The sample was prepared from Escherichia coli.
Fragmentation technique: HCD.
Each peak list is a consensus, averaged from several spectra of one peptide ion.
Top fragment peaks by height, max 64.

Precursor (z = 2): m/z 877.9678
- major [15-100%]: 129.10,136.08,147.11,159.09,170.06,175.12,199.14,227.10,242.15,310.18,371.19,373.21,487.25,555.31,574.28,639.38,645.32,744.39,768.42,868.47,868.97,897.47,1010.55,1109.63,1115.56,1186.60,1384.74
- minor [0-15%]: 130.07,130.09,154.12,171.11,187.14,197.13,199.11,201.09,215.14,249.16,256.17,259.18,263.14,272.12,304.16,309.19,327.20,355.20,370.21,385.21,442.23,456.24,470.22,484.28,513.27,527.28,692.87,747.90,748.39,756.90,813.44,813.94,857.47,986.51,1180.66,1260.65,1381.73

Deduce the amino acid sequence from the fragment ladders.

Neutral precursor mass: 1753.921 Da, from m/z 877.9678 at charge 2+.

From a start of water plus a proton (19.018), the y ions read from the C-terminal end:
y1 147.11: +128.09 = K
y3 373.21: +226.10 = a gap that could be E + P
y4 487.25: +114.04 = N
y5 574.28: +87.03 = S
y6 645.32: +71.04 = A
y7 744.39: +99.07 = V
y8 857.47: +113.08 = L/I
y9 986.51: +129.04 = E
y10 1115.56: +129.05 = E
y11 1186.60: +71.04 = A
Delta (MH+ - last y): 568.33 = an unresolved gap

For the b series, read from the N-terminus and start from a proton (1.007):
b? 242.15: +241.14 = a gap that could be L/I + Q
b? 370.21: +128.06 = Q

Across the two ladders, b 370.21 to the complement of y 1186.60: 199.13 = a gap that could be A + K

Result: [gap 241.14]Q[gap 199.13]AEELVASN[gap 226.10]K, incomplete where a mass is shown. Mass does not tell L from I, so L stands for either.

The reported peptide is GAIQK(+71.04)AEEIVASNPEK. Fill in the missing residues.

GAI weighs 241.143, for the gap of 241.14.
K(+71.04) weighs 199.132, for the gap of 199.13.
PE weighs 226.095, for the gap of 226.10.
Whole peptide: calculated 1753.921 Da, measured 1753.921.

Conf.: almost certain
Assignments: y1 147.11 | y3 373.21 | y4 487.25 | y5 574.28 | y6 645.32 | y7 744.39 | y8 857.47 | y9 986.51 | y10 1115.56 | y11 1186.60 | y14^2+ 813.94 | b3 242.15 | b4 370.21 | y1-H2O 129.10 | y1-NH3 130.09 | y3-H2O 355.20 | y4-NH3 470.22 | y13-H2O^2+ 748.39 | precursor-H2O^2+ 868.97 | int. VA 171.11 | int. PE-CO 199.11 | int. AE 201.09 | int. PE 227.10